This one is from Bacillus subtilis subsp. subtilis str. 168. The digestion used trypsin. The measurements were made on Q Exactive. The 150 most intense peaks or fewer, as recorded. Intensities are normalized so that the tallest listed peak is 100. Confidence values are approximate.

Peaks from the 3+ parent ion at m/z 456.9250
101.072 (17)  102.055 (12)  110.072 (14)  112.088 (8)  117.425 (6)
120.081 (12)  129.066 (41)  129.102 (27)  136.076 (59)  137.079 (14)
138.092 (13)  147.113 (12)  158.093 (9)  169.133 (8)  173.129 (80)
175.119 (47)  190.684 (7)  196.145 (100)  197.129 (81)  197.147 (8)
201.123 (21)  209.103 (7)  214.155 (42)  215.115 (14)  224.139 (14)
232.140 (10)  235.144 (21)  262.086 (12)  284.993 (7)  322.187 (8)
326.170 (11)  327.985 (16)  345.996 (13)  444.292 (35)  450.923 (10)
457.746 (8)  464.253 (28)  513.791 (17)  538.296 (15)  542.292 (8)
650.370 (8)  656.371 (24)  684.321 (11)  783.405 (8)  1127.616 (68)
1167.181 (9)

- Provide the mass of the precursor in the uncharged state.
  Take the m/z, subtract 1.00728, multiply what remains by 3, and you get 1367.753 Da.

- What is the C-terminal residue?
  Arginine, symbol R.

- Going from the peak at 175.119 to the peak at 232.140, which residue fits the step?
  They sit 57.021 apart, and that matches glycine (G) (residue mass 57.021).

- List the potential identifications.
  QITVDRPDVIGR, high, 99%

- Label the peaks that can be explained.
  101.072  a1
112.088  Imm-R-NH3
158.093  y1-NH3
175.119  y1
214.155  a2
215.115  y2-NH3
224.139  b2-H2O
232.140  y2
326.170  b3-NH3
444.292  y4
450.923  parent-H2O 3+
464.253  y8 2+
513.791  y9 2+
542.292  y5-NH3
656.371  y6
1127.616  y10

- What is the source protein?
  ATP-dependent zinc metalloprotease FtsH (ftsH, P37476), residues 325 to 336.